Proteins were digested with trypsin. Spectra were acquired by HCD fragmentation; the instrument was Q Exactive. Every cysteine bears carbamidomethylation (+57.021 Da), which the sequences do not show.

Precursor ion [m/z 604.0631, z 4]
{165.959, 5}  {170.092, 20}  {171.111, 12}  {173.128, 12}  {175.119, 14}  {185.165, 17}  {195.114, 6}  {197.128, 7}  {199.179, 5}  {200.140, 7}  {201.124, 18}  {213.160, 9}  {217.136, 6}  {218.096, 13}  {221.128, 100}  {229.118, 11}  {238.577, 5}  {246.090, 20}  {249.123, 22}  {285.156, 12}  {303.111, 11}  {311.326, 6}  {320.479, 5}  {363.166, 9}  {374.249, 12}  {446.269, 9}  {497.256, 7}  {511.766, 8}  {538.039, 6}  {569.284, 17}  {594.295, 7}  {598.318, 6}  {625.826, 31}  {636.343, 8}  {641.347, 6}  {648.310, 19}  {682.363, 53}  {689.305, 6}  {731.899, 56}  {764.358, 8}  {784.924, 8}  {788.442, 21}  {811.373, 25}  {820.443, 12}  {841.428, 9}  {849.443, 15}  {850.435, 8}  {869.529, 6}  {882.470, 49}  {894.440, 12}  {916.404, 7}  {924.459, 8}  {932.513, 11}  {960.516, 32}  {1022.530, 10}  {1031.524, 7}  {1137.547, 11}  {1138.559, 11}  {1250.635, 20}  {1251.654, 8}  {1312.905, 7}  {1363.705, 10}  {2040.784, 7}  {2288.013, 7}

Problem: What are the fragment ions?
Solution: 175.12 -> y1 | 374.25 -> y3 | 636.34 -> y5 | 894.44 -> y7 | 1022.53 -> y8 | 511.77 -> y8²⁺ | 1137.55 -> y9 | 569.28 -> y9²⁺ | 1250.64 -> y10 | 625.83 -> y10²⁺ | 1363.71 -> y11 | 682.36 -> y11²⁺ | 731.90 -> y12²⁺ | 788.44 -> y13²⁺ | 882.47 -> y15²⁺ | 960.52 -> y17²⁺ | 249.12 -> b2 | 363.17 -> b3 | 689.31 -> b7-H2O | 221.13 -> a2 | 185.17 -> int IV-CO | 200.14 -> int KA | 201.12 -> int LD-CO | 213.16 -> int IV | 218.10 -> int NM-CO | 229.12 -> int LD | 246.09 -> int NM | 303.11 -> int NMG | 1138.56 -> y9+i

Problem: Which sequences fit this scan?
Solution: TFNMGVGMIVILDKEEFDKAR
Estimated confidence: 0.99

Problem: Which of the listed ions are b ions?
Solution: b2 and b3.

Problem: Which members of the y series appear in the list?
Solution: y1, y3, y5, y7, y8, y9, y10, y11, y12, y13, y15 and y17.